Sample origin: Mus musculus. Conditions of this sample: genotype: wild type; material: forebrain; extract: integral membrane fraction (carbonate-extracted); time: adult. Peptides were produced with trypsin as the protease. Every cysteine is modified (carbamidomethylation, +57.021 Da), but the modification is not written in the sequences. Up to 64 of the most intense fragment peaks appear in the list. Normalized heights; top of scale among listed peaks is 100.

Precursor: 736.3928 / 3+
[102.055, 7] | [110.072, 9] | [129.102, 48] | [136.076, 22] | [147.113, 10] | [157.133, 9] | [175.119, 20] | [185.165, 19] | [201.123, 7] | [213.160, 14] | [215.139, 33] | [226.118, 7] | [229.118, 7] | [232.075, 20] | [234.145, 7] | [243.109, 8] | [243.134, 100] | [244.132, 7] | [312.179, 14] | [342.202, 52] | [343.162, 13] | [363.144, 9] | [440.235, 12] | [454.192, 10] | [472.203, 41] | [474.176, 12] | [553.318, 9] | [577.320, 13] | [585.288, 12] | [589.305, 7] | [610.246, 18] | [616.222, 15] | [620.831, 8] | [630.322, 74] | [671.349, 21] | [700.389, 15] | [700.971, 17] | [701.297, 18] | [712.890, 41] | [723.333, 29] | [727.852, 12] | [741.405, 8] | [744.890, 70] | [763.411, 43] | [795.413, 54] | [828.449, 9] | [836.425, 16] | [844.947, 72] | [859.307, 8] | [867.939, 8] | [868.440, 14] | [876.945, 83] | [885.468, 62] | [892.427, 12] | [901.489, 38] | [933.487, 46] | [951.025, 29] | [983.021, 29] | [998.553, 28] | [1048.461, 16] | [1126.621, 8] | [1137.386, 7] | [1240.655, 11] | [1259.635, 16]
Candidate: IEVLYTPTAM[Oxidation]IRPEPAHPR, probability 90%
Modifications: oxidation on M10
Formula: C99H159N27O28S
Explained intensity: 52%
Bonds covered: 7 of 18
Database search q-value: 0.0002
Protein: Cell adhesion molecule 3 (Cadm3, Q99N28)
Measured neutral mass: 2206.157 Da
Assignments:
- 102.055: immonium E
- 110.072: immonium H
- 136.076: immonium Y
- 175.119: y1
- 215.139: a2
- 243.134: b2
- 342.202: b3
- 577.320: y5
- 712.890: y13-CH4SO++
- 744.890: y13++
- 763.411: y14-CH4SO++
- 795.413: y14++
- 844.947: y15-CH4SO++
- 867.939: y15-H2O++
- 868.440: y15-H2O++ 13C
- 876.945: y15++
- 901.489: y16-CH4SO++
- 933.487: y16++
- 951.025: y17-CH4SO++
- 983.021: y17++
Further peaks fit a co-eluting peptide: ACNQLGQFLQHR (2+, m/z 736.36): b2 232.075, y2 312.179, y3 440.235, b4 474.176, y4 553.318, y5 700.389, y6 828.449, y7 885.468, y8 998.553, y10 1240.655